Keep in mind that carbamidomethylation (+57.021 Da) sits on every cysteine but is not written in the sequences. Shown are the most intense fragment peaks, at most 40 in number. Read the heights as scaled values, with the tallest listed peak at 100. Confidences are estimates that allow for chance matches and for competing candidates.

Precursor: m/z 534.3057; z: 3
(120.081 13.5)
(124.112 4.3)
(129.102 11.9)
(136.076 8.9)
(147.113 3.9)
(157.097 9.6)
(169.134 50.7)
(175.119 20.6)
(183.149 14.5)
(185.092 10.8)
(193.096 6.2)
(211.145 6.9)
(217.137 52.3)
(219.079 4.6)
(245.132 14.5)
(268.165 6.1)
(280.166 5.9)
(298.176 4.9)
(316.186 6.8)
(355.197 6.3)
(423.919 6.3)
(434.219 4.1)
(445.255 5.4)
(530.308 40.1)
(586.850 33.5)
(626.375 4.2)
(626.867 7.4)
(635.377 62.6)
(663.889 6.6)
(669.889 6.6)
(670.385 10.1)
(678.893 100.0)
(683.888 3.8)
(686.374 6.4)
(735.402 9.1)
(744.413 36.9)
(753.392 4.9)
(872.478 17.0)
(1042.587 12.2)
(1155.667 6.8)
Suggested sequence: IMSPLGISVLRCVR, 99%
Molecular formula: C69H125N21O18S2
Theoretical neutral mass: 1599.8953 Da
Bond coverage: 8 of 13
Neutral mass: 1599.895 Da
Peak identities:
157.10 → internal-SP-CO
175.12 → y1
183.15 → internal-PL-CO
185.09 → internal-SP
211.15 → internal-PL
217.14 → a2
219.08 → internal-MS
245.13 → b2
268.17 → internal-PLG
280.17 → internal-SPL-H2O
298.18 → internal-SPL
355.20 → internal-SPLG
423.92 → y11+++
434.22 → y3
445.26 → y7++
530.31 → y9++
586.85 → y10++
626.38 → y11-H2O++
626.87 → y11-NH3++
635.38 → y11++
669.89 → y12-H2O++
670.39 → y12-NH3++
678.89 → y12++
686.37 → y5-NH3
735.40 → y13-H2O++
744.41 → y13++
872.48 → y7-NH3
1042.59 → y9-NH3
1155.67 → y10-NH3

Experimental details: Sample conditions: run type: standard. Fragmentation used: HCD. Origin: chemical peptide synthesis.